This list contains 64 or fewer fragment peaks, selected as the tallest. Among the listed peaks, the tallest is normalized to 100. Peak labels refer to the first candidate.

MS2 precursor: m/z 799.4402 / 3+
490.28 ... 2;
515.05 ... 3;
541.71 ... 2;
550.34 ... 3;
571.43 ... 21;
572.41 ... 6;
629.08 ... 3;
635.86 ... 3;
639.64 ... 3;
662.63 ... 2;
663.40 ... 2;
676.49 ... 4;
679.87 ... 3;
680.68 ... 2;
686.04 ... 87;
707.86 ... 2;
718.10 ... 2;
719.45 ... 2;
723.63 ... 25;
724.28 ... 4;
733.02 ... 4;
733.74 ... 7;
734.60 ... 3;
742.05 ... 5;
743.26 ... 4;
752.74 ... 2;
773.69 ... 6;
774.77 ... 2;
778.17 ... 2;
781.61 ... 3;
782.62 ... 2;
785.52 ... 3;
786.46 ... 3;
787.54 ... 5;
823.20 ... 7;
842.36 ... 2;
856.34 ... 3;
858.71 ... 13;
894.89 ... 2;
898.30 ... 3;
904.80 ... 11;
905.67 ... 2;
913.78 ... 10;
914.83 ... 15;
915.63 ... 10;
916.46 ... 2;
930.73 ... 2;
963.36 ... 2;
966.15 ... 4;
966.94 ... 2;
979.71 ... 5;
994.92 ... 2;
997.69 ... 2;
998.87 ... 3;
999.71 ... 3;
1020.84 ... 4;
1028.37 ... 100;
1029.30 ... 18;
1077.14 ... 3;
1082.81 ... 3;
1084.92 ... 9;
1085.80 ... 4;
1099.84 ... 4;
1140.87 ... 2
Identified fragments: 550.34: b5-H2O, 571.43: y5, 572.41: y5 isotope, 629.08: b11 2+, 639.64: y11 2+, 663.40: b6-H2O, 723.63: y19 3+, 742.05: b13 2+, 773.69: y13 2+, 785.52: y7, 823.20: y14 2+, 858.71: y15 2+, 904.80: b16-H2O 2+, 913.78: b16 2+, 914.83: y16 2+ or y8, 979.71: y17 2+, 1028.37: y18 2+, 1084.92: y19 2+, 1140.87: y10
Candidate: EVLPEIAVMHHLIEVDPVLSR
Confidence: 0.99
Mods: none | Formula: C108H178N28O31S | Theoretical neutral mass: 2395.2934 Da | Precursor mass error: +2.3 ppm | Bonds covered: 11 of 20 | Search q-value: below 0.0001 | Source protein: Uncharacterized protein (NWMN_1606, A0A0H3KH13) | Protein positions: 121-141 | Protein's organism: Staphylococcus aureus | Measured neutral mass: 2395.299 Da

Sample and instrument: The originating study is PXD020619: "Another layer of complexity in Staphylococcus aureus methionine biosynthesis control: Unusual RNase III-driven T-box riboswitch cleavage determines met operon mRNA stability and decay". Derived from Staphylococcus aureus subsp. aureus str. Newman. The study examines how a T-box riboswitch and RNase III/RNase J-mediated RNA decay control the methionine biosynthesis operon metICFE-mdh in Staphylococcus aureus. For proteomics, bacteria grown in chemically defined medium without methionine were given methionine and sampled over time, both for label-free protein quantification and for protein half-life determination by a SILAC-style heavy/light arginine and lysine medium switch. Conditions of this sample: strain: Newman; material: cells; medium: chemically defined medium without methionine; treatment: methionine addition after methionine deprivation; dose: 10 mM methionine; time: 60 min after methionine addition; method: Orbitrap Elite, label-free. enzyme=trypsin. The data were collected using CID fragmentation. Fragment m/z values are accurate only to about 0.5.